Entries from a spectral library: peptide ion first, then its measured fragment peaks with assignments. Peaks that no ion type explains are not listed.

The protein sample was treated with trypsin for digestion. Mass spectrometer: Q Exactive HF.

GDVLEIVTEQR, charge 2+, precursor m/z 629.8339
[
101.071,11 Imm-Q
158.092,10 y1-NH3
173.055,9 b2
173.128,7 VT-CO internal
175.118,57 y1
185.164,15 VL-CO internal
201.122,11 VT internal
213.159,15 VL internal
215.138,16 LE-CO internal
243.132,24 LE internal
244.130,12 a3
272.123,72 b3
286.146,13 y2-NH3
303.176,39 y2
432.220,10 y3
486.254,7 a5
514.249,18 b5
533.265,50 y4
632.333,87 y5
745.419,88 y6
856.446,17 y7-H2O
874.459,100 y7
987.540,42 y8
]
Confidence in the match: confident, 99%

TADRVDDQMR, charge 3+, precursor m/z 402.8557
[
101.071,17 Imm-Q
104.053,5 Imm-M
112.087,9 Imm-R-NH3
145.097,56 a2
155.081,3 b2-H2O
158.092,16 y1-NH3
159.076,5 AD-CO internal
173.092,12 b2
175.119,41 y1
187.071,3 AD internal
272.135,4 DR internal
289.133,6 y2-NH3
306.160,9 y2
343.169,4 ADR internal
371.203,3 DRV internal
417.191,14 y3-NH3
434.218,34 y3
451.710,7 y7-NH3 2+
460.223,37 y7 2+
486.231,10 DRVD internal
508.734,3 y8-H2O 2+
509.224,8 y8-NH3 2+
517.737,66 y8 2+
544.249,4 y9-H2O 2+
544.745,7 y9-NH3 2+
549.244,18 y4
553.256,100 y9 2+
664.271,15 y5
763.336,13 y6
]
Confidence in the match: confident, 99%

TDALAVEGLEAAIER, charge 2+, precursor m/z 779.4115
[
157.133,9 AL-CO internal
175.119,31 y1
185.128,18 AL internal
215.138,9 LE-CO internal
217.081,50 b2
243.134,6 LE internal
256.164,9 ALA internal
270.108,7 b3-H2O
288.118,93 b3
300.155,12 DAL internal
371.191,12 DALA internal
373.205,9 a4
383.190,7 b4-H2O
401.201,16 b4
417.243,6 y3
444.245,7 a5
454.228,15 b5-H2O
472.237,23 b5
488.280,8 y4
553.292,6 b6-H2O
559.319,26 y5
688.363,22 y6
858.465,86 y8
969.492,11 y9-H2O
987.507,100 y9
1086.578,66 y10
1157.611,72 y11
1270.683,8 y12
]
Confidence in the match: confident, 99%